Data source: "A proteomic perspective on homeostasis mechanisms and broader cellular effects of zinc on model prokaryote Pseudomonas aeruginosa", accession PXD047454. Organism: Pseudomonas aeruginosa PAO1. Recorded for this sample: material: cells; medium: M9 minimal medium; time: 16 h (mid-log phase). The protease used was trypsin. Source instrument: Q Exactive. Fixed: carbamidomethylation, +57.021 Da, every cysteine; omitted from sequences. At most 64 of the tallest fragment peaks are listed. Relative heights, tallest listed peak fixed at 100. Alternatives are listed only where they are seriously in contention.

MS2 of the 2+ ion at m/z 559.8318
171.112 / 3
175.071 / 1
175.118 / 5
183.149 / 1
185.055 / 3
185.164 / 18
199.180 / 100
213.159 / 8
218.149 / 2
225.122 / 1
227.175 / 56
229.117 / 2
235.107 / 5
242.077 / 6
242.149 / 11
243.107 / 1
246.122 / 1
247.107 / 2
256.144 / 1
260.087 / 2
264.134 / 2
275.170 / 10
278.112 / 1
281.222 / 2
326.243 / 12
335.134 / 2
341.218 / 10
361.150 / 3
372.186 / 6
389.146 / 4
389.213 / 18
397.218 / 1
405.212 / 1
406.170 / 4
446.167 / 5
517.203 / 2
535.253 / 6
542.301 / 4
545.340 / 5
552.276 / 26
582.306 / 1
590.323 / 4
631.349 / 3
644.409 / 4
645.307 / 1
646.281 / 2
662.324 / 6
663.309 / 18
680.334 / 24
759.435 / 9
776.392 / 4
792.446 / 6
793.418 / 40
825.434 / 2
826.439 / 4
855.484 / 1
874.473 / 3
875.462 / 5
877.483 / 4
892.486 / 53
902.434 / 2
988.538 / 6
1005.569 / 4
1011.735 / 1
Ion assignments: 199.180 [a2] | 227.175 [b2] | 892.486 [y8] | 793.418 [y7] | 552.276 [y5] | 680.334 [y6] | 389.213 [y4] | 663.309 [y6-NH3] | 185.164 [int(IV-CO)] | 326.243 [b3] | 242.149 [int(LQ)] | 275.170 [y3] | 341.218 [int(VLQ)] | 213.159 [int(IV)] | 535.253 [y5-NH3] | 372.186 [y4-NH3] | 988.538 [y9-NH3] | 875.462 [y8-NH3] | 1005.569 [y9] | 776.392 [y7-NH3] | 406.170 [int(QYN)] | 218.149 [y2] | 335.134 [int(YNG)] | 243.107 [int(NGA)] | 405.212 [int(LQY)] | 278.112 [int(YN)]
Rank 1: LIVLQYNGAK, near certain
Formula: C52H87N13O14; Precursor mass error: -0.4 ppm; Cleavages seen: 8 of 9; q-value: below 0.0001; Organism: Pseudomonas aeruginosa; Precursor neutral mass: 1117.649 Da; Residues whose order the peaks leave open: A9-K10